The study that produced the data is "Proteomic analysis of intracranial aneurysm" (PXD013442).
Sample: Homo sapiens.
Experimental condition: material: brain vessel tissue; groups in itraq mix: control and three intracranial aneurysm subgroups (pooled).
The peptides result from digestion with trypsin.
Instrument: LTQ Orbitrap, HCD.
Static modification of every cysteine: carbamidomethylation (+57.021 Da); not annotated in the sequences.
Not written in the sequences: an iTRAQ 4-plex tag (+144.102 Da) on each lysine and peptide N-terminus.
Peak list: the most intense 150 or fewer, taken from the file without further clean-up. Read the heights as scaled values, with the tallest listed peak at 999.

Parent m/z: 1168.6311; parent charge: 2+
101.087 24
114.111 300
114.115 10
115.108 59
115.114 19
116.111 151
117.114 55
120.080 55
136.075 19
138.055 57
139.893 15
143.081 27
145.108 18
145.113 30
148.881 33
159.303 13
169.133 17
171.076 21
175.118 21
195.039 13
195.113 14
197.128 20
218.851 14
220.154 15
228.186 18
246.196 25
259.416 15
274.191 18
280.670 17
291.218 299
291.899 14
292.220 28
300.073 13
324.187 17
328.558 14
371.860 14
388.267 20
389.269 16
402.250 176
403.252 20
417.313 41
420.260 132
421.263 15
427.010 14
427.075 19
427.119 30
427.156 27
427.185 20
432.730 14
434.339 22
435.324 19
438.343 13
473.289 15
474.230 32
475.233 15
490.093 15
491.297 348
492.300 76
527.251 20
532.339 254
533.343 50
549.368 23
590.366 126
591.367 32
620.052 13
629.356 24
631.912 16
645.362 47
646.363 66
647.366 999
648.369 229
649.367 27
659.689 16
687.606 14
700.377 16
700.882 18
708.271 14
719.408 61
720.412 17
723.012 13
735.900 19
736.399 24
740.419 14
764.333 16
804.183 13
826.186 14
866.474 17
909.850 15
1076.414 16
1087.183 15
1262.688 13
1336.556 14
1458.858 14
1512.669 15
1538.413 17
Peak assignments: 291.218 -> y1 +K | 420.260 -> y2 +E | 491.297 -> y3 +A | 590.366 -> y4 +V | 719.408 -> y5 +E | 866.474 -> y6 +F | 417.313 -> b1 +K | 532.339 -> b2 +D | 647.366 -> b3 +D | 700.377 -> b10^2 | 735.900 -> b11^2 +A | 274.191 -> y1-17 | 402.250 -> y2-18 | 473.289 -> y3-18 | 629.356 -> b3-18 | 427.185 -> int(DDPV) | 120.080 -> imm(F) | 114.111 -> reporter | 114.115 -> reporter | 115.108 -> reporter | 115.114 -> reporter | 116.111 -> reporter | 117.114 -> reporter | 292.220 -> y1+i | 403.252 -> y2-18+i | 421.263 -> y2+i | 492.300 -> y3+i | 533.343 -> b2+i | 591.367 -> y4+i | 648.369 -> b3+i | 649.367 -> b3+2i | 700.882 -> b10^2+i | 720.412 -> y5+i | 736.399 -> b11^2+i
Peptide call: KDDPVTNLNNAFEVAEK
Posterior probability: 99%
PTMs: only the fixed ones
Monoisotopic mass: 2335.2385 Da
Protein match: Alpha-actinin-4 (ACTN4, O43707)
Location: 217-233
Taxon: Homo sapiens
Order taken from the database: P4-N10